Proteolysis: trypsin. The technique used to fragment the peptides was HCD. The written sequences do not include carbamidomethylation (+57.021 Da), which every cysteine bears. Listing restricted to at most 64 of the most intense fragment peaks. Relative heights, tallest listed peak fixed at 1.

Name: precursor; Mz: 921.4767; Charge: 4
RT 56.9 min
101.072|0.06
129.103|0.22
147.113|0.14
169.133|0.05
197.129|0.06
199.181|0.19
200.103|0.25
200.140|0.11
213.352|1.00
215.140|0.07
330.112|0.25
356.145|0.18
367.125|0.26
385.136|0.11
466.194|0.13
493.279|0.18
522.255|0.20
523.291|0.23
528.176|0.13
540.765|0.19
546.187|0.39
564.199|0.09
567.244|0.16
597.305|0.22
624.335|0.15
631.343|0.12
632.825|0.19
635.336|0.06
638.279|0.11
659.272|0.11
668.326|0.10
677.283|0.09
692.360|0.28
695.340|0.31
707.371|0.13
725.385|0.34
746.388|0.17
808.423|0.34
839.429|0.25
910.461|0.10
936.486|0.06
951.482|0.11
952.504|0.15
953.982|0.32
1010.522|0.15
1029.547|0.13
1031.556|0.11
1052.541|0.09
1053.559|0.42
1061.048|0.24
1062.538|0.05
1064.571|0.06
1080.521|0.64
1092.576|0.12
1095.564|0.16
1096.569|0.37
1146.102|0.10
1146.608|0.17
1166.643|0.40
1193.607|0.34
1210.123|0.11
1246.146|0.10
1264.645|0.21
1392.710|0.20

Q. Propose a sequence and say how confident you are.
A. (pyro)-QSKPVTTPEEIAQVATISANGDKEIGNIISDAM(ox)KK
ID confidence: near certain, 99%
Runners-up: -

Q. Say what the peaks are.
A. 1080.521: b10, 1096.569: y21(2+), 1193.607: b11, 808.423: y7, 725.385: b7, 953.982: y18(2+), 695.340: y6, 200.103: internal AQ, 1061.048: y20(2+), 523.291: b5, 129.103: y1-H2O, 597.305: b11(2+), 1264.645: b12, 1392.710: b13, 632.825: b12(2+), 540.765: b10(2+), 356.145: internal PEE, 493.279: y4, 1146.608: y22(2+) 13C, 746.388: b14(2+), 624.335: b6, 1010.522: y19(2+), 147.113: y1, 707.371: b7-H2O, 1092.576: y10, 631.343: y6-CH4SO, 951.482: b9, 1210.123: y23(2+), 668.326: internal PEEIAQ, 910.461: y17(2+), 1146.102: y22(2+), 1052.541: y20-NH3(2+), 215.140: internal TI, 1064.571: y21-CH4SO(2+), 197.129: internal PV, 101.072: imm Q, 169.133: internal PV-CO